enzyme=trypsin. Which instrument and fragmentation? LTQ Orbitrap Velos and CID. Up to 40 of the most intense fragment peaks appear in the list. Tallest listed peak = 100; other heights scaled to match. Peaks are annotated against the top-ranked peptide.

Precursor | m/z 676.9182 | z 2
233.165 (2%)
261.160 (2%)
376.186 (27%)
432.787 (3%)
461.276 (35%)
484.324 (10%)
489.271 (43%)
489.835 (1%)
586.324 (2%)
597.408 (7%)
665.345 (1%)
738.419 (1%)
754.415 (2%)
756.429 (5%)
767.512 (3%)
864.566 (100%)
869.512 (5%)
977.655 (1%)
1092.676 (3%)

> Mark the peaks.
484.324 -> y4; 597.408 -> y5 +I; 767.512 -> y7 +GI; 864.566 -> y8 +P; 432.787 -> y8++; 977.655 -> y9 +I; 1092.676 -> y10 +D; 261.160 -> b2 +FL; 376.186 -> b3 +D; 489.271 -> b4 +I; 586.324 -> b5 +P; 756.429 -> b7 +GI; 869.512 -> b8 +I; 738.419 -> b7-H2O; 233.165 -> a2; 461.276 -> a4

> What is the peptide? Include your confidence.
FLDIPGIIPVLR (99%)

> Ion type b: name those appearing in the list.
b2, b3, b4, b5, b7 and b8.

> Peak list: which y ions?
y4, y5, y7, y8, y9 and y10.

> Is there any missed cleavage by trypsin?
Missed sites: 0.